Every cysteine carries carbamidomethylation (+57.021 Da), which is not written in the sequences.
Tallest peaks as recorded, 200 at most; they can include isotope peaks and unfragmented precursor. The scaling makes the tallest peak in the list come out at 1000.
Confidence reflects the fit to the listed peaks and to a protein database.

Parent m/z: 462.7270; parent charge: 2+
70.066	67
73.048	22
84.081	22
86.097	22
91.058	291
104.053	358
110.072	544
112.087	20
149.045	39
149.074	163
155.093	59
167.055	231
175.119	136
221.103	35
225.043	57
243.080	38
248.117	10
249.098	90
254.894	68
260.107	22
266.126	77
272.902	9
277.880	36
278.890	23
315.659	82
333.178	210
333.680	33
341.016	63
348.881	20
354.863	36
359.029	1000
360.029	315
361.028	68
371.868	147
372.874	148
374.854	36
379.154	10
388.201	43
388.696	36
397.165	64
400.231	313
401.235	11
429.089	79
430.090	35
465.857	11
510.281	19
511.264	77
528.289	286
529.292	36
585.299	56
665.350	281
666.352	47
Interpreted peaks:
70.066 imm(P)
104.053 imm(M)
110.072 imm(H)
112.087 imm(R-NH3)
175.119 y1
243.080 b2-NH3
260.107 b2
266.126 int. QH
333.178 y6(2+)
333.680 y6(2+)+i
379.154 b3-H2O
388.696 y7-NH3(2+)
397.165 b3
400.231 y4
401.235 y4+i
511.264 y5-NH3
528.289 y5
529.292 y5+i
665.350 y6
666.352 y6+i
Suggested sequence: MQHQGPAR
Conf.: firm
Molecular formula: C37H61N15O11S; Calculated monoisotopic mass: 923.4396 Da; Error: -0.1 ppm; Backbone bonds with an ion: 4 of 7; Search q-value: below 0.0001; Neutral mass: 923.439 Da; Order not fixed by the main ion series: M1-Q2, G5-A7

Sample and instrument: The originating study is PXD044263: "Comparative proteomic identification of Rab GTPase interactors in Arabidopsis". Species of origin: Arabidopsis thaliana. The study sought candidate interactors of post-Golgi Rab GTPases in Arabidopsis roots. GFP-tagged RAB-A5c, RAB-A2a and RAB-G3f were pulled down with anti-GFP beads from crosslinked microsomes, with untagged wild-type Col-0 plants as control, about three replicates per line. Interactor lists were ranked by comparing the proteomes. Liquid-grown seedling roots treated with NAA; DTSSP crosslinking, microsome solubilisation in CHAPS, anti-GFP magnetic bead co-IP; short SDS-PAGE, in-gel trypsin digestion; C18 nanoLC 60 min gradient, Q Exactive HF, top-12 HCD. Sample details: strain: Col-0; material: roots; treatment: naphthyl acetic acid; dose: 5 µM; time: 3 days after treatment (17 days growth); medium: 0.3x Murashige and Skoog, 1% sucrose, liquid; extract: anti-GFP co-immunoprecipitation of crosslinked microsomes. Cleavage enzyme: trypsin.